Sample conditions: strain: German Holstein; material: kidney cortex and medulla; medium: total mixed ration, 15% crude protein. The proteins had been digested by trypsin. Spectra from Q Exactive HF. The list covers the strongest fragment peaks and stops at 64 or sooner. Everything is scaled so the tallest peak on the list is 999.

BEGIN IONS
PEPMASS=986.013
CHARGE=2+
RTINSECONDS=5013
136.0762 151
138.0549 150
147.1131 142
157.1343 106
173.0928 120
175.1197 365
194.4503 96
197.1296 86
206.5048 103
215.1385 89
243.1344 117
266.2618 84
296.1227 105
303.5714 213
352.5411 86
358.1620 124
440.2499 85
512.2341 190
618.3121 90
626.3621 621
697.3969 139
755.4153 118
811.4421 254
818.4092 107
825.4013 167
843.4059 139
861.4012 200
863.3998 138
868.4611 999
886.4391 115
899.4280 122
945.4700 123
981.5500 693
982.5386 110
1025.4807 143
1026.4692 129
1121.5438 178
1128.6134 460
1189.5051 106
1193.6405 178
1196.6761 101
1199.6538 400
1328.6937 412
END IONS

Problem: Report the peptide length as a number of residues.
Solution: 20 residues in total.

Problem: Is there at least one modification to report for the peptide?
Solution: No, nothing to report.

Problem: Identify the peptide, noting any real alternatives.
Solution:
1. TALDELEAFLGGGAPSGPLR	99%

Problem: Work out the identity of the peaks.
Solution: 173.0928 [b2]; 175.1197 [y1]; 215.1385 [int(EL-CO)]; 243.1344 [int(EL)]; 358.1620 [int(LDE)]; 512.2341 [b5-H2O]; 626.3621 [y6]; 697.3969 [y7]; 811.4421 [y9]; 825.4013 [b8-H2O]; 843.4059 [b8]; 868.4611 [y10]; 981.5500 [y11]; 1128.6134 [y12]; 1199.6538 [y13]; 1328.6937 [y14]

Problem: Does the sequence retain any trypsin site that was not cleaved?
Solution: No, none.